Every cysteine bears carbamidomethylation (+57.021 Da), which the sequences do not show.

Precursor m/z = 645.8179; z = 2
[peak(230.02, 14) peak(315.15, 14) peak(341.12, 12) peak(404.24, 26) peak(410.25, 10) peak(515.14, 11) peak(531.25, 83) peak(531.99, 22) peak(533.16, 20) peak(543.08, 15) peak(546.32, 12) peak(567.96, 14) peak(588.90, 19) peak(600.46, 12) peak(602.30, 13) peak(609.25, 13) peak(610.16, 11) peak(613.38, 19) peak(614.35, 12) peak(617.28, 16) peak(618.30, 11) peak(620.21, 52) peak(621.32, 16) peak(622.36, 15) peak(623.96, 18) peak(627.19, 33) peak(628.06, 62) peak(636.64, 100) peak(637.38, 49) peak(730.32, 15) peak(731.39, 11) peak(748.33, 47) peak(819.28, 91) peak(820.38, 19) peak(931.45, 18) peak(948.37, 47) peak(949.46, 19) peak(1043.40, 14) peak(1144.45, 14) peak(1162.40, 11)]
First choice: GGDIEAQSERTK
Estimated confidence: 0.99
Not ruled out: -
Calculated mass: 1289.6212 Da
Precursor error: +0.1 ppm
Explained intensity: 66%
Bonds covered: 11 of 11
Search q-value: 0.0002
Fragment annotation: 230.02: b3 or y2-18; 315.15: a4; 404.24: y3; 410.25: y7^2; 515.14: y4-18 or a6; 531.25: y9^2; 533.16: y4; 543.08: b6; 588.90: y10^2; 602.30: y5-18; 617.28: y11^2; 620.21: y5; 621.32: y5 iso1; 636.64: precursor-18^2; 730.32: y6-18; 748.33: y6; 819.28: y7; 820.38: y7 iso1; 948.37: y8; 949.46: y8 iso1; 1043.40: b10; 1144.45: b11

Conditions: The sample: run type: standard; material: synthetic tryptic peptide pool. Instrument: Orbitrap Fusion ETD; fragmentation: CID. Fragments were measured at unit resolution, so match them within 0.5 m/z. The peptides are synthetic standards.